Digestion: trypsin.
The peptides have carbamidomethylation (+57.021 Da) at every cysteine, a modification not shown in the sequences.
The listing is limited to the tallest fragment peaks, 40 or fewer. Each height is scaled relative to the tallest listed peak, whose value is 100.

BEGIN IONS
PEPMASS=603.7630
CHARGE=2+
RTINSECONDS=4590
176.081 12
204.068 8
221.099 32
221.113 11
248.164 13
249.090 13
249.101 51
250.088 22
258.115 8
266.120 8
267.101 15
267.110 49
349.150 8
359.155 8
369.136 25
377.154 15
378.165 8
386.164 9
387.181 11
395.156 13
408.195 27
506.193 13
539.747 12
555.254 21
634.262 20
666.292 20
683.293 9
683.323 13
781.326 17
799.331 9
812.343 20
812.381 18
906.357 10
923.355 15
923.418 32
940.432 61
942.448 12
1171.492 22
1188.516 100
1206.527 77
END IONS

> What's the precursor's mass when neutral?
It comes to 1205.511 Da, via (m/z − 1.00728) × 2.

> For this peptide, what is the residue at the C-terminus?
K (lysine).

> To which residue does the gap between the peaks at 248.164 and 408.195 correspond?
For a gap of 160.031, the match is cysteine (C) with carbamidomethylation, with residue mass 160.031.

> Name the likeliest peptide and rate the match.
EHQEQFCTK, probability 99%

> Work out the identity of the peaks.
y2: 248.164
b2-H2O: 249.101
b2: 267.110
b3-H2O: 377.154
y3: 408.195
b4-H2O: 506.193
y4: 555.254
b5-H2O: 634.262
y5-NH3: 666.292
y5: 683.323
b6-H2O: 781.326
b6: 799.331
y6: 812.381
y7-NH3: 923.418
y7: 940.432
precursor: 1206.527

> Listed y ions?
y2, y3, y4, y5, y6 and y7.

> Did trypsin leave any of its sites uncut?
It has none.